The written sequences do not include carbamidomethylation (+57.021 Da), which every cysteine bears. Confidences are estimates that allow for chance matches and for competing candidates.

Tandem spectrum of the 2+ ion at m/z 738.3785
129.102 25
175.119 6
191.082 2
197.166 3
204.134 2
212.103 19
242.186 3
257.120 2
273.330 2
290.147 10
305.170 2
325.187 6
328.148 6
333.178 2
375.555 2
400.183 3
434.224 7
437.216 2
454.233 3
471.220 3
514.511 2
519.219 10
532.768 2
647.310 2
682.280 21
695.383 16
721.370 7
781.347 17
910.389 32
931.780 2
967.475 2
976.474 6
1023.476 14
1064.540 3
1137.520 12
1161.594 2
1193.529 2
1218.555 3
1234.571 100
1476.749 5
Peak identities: 175.119 y1, 290.147 y2, 519.219 y5, 682.280 y6, 781.347 y7, 910.389 y8, 1023.476 y9, 1137.520 y10, 1234.571 y11, 242.186 b2, 212.103 internal-PN, 325.187 internal-IPN, 454.233 internal-PNIE
Proposed sequence: KIPNIEVYGGDDR
Probability correct: 0.99
Modifications: none | Calculated monoisotopic mass: 1474.7416 Da | Precursor error: +0.6 ppm | Matched intensity: 69% | Cleavages seen: 9 of 12 | Protein: hydroxyacylglutathione hydrolase (LOC113494704, A0A7E5VKU9) | Taxon: Trichoplusia ni | Observed mass: 1474.742 Da | Stretches of unproven order: K1-I2, G9-D11

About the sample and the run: Species in the dataset: Spodoptera frugiperda and Trichoplusia ni. The sample: strain: High Five; material: cells; extract: tryptic peptides, high pH reversed-phase prefractionated; method: MaxQuant Andromeda peak list, HCD FTMS. Protease: trypsin. The peak lists were processed by MaxQuant, which moves fragments of known charge to their 1+ m/z.